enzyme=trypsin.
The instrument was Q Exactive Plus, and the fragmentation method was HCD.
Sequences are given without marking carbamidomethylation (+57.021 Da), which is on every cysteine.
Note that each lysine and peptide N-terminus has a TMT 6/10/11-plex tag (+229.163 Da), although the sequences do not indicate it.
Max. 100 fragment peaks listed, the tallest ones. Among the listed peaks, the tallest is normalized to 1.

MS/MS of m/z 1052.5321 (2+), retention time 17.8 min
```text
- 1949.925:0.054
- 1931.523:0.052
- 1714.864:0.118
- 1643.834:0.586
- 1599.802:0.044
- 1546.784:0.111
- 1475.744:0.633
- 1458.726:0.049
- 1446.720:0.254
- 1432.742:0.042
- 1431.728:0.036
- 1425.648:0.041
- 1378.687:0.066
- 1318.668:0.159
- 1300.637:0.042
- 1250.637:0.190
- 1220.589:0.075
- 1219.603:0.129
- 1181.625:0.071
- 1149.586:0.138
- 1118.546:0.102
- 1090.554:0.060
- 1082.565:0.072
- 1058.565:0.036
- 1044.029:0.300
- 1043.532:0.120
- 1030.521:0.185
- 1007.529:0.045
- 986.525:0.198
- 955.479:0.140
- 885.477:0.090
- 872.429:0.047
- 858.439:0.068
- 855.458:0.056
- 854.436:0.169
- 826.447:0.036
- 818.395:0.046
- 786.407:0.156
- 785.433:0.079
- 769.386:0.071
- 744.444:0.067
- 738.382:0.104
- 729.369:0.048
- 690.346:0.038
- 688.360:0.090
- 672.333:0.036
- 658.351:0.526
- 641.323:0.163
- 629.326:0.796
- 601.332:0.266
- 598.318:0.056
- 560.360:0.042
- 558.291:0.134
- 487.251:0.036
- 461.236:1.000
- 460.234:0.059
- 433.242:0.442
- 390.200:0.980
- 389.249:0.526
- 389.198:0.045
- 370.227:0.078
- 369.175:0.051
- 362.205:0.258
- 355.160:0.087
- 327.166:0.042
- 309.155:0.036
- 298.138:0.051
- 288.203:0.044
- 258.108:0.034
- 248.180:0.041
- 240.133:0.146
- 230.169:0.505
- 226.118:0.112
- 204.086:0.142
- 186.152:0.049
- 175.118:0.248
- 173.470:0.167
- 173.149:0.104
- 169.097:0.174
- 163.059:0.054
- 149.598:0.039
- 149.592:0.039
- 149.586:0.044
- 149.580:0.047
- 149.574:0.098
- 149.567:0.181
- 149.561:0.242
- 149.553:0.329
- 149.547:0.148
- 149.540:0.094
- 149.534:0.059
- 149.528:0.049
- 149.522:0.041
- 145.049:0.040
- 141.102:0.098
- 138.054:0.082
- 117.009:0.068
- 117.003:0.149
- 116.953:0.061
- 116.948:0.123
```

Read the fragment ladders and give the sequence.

Neutral precursor mass: 2103.050 Da, from m/z 1052.5321 at charge 2+.

For the y series, read from the C-terminus and start from water plus a proton (19.018):
y1 175.118: +156.100 = R
y2 288.203: +113.085 = L/I
y3 389.249: +101.046 = T
y? 658.351: +269.102 = unidentified residues
y? 786.407: +128.056 = Q
y? 885.477: +99.070 = V
y? 986.525: +101.048 = T
y? 1149.586: +163.061 = Y
y? 1250.637: +101.051 = T
y? 1378.687: +128.050 = Q
y? 1475.744: +97.057 = P
y? 1546.784: +71.040 = A
y? 1643.834: +97.050 = P
y? 1714.864: +71.030 = A
From the last y ion up to MH+: 389.19 = C(+57.02) with the terminal +229.16

b ladder as read from the N-terminus, with a proton (1.007) as the base:
b1 390.200: +389.193 = C(+57.02) with the terminal +229.16
b2 461.236: +71.036 = A
b3 558.291: +97.055 = P
b4 629.326: +71.035 = A
b6 854.436: +225.110 = possibly P + Q (order not shown)
b7 955.479: +101.043 = T
b8 1118.546: +163.067 = Y
b9 1219.603: +101.057 = T
b10 1318.668: +99.065 = V
b11 1446.720: +128.052 = Q

That gives CAPAPQTYTVQ<gap 269.102>TLR; these steps do not settle the rest. L stands for leucine or isoleucine, which have the same mass.

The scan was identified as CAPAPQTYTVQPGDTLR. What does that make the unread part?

- PGD: calculated 269.101, observed 269.102
The whole peptide comes to 2103.062 Da, against 2103.050 measured.

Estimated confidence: 0.99
What each peak is: 141.102 is internal-AP-CO, 169.097 is internal-AP, 175.118 is y1, 226.118 is internal-PQ, 230.169 is tag ion, 240.133 is internal-APA, 288.203 is y2, 309.155 is internal-PQT-H2O, 327.166 is internal-PQT, 362.205 is a1, 389.249 is y3, 390.200 is b1, 433.242 is a2, 461.236 is b2, 487.251 is y4-NH3, 558.291 is b3, 601.332 is a4, 629.326 is b4, 641.323 is y6-NH3, 658.351 is y6, 690.346 is internal-PQTYTV, 729.369 is y13-H2O++, 738.382 is y13++, 769.386 is y7-NH3, 786.407 is y7, 826.447 is a6, 854.436 is b6, 885.477 is y8, 955.479 is b7, 986.525 is y9, 1043.532 is parent-H2O++, 1044.029 is parent-NH3++, 1090.554 is a8, 1118.546 is b8, 1149.586 is y10, 1219.603 is b9, 1250.637 is y11, 1318.668 is b10, 1378.687 is y12, 1446.720 is b11, 1458.726 is y13-NH3, 1475.744 is y13, 1546.784 is y14, 1643.834 is y15, 1714.864 is y16